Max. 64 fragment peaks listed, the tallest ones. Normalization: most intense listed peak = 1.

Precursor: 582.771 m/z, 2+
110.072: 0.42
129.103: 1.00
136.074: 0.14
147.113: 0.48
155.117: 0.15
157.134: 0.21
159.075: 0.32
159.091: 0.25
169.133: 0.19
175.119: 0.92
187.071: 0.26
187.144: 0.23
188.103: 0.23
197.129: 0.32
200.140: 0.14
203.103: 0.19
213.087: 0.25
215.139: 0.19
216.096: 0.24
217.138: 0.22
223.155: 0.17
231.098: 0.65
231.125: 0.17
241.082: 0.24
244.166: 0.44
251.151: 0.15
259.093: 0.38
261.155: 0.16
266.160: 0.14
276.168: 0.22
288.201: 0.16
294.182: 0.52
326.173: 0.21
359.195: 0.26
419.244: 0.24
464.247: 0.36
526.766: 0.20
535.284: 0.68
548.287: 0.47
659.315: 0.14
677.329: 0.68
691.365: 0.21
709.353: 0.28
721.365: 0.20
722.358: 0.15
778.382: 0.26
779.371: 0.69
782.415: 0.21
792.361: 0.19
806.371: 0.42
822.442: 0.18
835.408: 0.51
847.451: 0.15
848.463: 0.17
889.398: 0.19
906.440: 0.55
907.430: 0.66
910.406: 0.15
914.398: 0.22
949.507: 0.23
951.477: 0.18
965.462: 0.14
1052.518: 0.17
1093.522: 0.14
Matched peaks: imm W 159.091, y1 175.119, a2 231.098, b2-H2O 241.082, b2 259.093, y2 276.168, y4 464.247, y5 535.284, y6 721.365, y7 778.382, y8 835.408, y9 906.440
Interpretation: EEAGGWATSTR
Confidence: 0.99
Modifications: none | Molecular formula: C48H73N15O19 | Bonds covered: 8 of 10 | Precursor neutral mass: 1163.527 Da | Order not shown by the fragments: T8-S9

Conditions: Material from Bos taurus was analysed. Experimental condition: strain: Holstein; material: rumen epithelium. For digestion, trypsin was used. Spectra were recorded on Q Exactive HF using HCD fragmentation.